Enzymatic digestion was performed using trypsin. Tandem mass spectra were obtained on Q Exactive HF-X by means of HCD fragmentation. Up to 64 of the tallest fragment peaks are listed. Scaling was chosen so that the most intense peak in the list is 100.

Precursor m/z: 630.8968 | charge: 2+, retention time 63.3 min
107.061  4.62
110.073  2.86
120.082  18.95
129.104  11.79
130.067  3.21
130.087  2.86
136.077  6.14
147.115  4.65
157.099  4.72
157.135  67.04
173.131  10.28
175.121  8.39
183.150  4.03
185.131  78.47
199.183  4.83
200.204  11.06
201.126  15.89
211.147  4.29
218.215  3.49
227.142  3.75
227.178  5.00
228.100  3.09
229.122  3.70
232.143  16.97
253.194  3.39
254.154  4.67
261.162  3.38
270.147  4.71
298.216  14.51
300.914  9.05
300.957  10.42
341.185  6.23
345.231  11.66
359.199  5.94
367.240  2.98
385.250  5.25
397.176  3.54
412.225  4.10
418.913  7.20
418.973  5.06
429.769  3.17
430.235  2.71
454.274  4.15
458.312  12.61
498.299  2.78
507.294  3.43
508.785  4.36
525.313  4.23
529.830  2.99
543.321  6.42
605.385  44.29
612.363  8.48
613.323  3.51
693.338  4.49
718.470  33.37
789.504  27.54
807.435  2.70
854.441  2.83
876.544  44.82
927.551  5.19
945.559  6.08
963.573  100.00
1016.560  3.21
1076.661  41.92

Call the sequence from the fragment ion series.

Neutral precursor mass: 1259.779 Da, from m/z 630.8968 at charge 2+.

y ladder (C-terminus first), start = water + proton (19.018):
y1 175.121: +156.103 = R
y2 232.143: +57.022 = G
y3 345.231: +113.088 = L/I
y4 458.312: +113.081 = L/I
y5 605.385: +147.073 = F
y6 718.470: +113.085 = L/I
y7 789.504: +71.034 = A
y8 876.544: +87.040 = S
y9 963.573: +87.029 = S
y10 1076.661: +113.088 = L/I
Difference between MH+ and the last y ion: 184.13 = a gap that may be A + L/I (this step gives no order)

b ions in order from the N-terminus, measured from a proton (1.007):
b2 185.131: +184.124 = a gap that may be A + L/I (this step gives no order)
b3 298.216: +113.085 = L/I
b4 385.250: +87.034 = S
b6 543.321: +158.071 = a gap that may be A + S, or G + T (this step gives no order)

Sequence with mass gaps: [gap 184.124]LSSALFLLGR. Mass does not tell L from I, so L stands for either.

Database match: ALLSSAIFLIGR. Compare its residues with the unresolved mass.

AL weighs 184.121, for the gap of 184.124.
The whole peptide comes to 1259.760 Da, against 1259.779 measured.

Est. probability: 0.99
Marked peaks: 175.121 y1 | 232.143 y2 | 345.231 y3 | 458.312 y4 | 605.385 y5 | 718.470 y6 | 789.504 y7 | 876.544 y8 | 963.573 y9 | 1076.661 y10 | 185.131 b2 | 298.216 b3 | 385.250 b4 | 543.321 b6 | 429.769 y8-H2O++ | 945.559 y9-H2O | 529.830 y10-H2O++ | 367.240 b4-H2O | 454.274 b5-H2O | 525.313 b6-H2O | 157.135 a2 | 173.131 internal LS-CO | 199.183 internal LL-CO | 201.126 internal LS | 227.178 internal LL | 261.162 internal IF | 359.199 internal LSSA | 120.082 imm F